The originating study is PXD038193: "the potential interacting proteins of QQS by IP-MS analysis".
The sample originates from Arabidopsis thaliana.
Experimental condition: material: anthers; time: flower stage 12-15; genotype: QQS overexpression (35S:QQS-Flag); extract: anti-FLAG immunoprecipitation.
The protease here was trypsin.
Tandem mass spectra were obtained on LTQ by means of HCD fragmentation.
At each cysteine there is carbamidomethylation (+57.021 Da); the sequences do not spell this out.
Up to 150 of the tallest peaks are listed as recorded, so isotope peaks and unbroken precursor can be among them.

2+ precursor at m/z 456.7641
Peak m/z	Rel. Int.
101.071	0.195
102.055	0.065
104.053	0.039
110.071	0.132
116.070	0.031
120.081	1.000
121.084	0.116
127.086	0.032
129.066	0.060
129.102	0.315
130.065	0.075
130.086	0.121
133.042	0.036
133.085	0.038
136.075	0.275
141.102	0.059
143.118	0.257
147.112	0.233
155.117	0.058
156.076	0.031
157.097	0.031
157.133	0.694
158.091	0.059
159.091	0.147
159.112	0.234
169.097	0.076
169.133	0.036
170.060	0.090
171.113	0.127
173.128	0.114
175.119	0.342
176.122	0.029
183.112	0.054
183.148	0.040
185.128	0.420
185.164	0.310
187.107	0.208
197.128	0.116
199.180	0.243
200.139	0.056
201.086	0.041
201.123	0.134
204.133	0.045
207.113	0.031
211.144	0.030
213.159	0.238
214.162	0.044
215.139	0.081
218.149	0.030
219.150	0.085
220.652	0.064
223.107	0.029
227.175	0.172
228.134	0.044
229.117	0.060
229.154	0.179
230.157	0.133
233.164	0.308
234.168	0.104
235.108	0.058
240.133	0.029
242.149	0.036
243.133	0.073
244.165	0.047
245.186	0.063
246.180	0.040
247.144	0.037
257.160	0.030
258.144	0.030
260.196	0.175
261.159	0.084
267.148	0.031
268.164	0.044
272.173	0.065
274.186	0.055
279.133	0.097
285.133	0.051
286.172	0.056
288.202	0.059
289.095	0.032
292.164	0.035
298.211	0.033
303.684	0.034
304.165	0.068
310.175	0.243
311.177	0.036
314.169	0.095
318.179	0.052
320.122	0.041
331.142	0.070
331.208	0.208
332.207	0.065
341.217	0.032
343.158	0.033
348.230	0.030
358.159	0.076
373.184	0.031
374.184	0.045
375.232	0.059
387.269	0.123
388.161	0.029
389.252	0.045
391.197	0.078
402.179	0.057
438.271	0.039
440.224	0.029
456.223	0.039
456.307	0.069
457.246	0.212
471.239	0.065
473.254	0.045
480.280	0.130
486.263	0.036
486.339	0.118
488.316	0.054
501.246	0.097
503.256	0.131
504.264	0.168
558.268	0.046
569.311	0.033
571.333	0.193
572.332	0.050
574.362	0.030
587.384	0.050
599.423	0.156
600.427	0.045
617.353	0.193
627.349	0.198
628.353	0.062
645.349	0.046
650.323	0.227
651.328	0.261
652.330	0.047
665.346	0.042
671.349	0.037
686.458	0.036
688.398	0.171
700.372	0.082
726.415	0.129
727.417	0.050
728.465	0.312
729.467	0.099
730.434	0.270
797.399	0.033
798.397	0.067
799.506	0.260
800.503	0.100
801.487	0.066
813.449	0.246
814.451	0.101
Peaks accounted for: imm F 120.081; imm F 13C 121.084; y1-H2O 129.102; y1-NH3 130.086; imm Y 136.075; y1 147.112; a2 159.112; b2-H2O 169.097; b2 187.107; b3-H2O 268.164; b3 286.172; y2-H2O 292.164; internal VFG 304.165; y2 310.175; y2 13C 311.177; internal FGI 318.179; internal SVFG 391.197; y4 480.280; y5 627.349; y5 13C 628.353; y6 726.415; y6 13C 727.417; y7 813.449; y7 13C 814.451
Proposed peptides:
1. VSVFGIYK [99%]
Modifications: none
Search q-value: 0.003
Residues the ladder does not order: G5-I6